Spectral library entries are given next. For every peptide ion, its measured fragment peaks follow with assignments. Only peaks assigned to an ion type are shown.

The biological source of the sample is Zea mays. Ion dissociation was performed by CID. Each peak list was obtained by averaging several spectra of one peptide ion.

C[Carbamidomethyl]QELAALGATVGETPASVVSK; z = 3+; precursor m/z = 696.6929
289.092	12	b2
519.303	20	y5
602.249	23	b5
673.287	71	b6
687.392	82	y7
786.370	29	b7
788.443	31	y8
843.390	31	b8
914.426	15	b9
917.482	21	y9
974.502	100	y10
997.463	13	b10-H2O
1073.570	17	y11
Reliability: 99%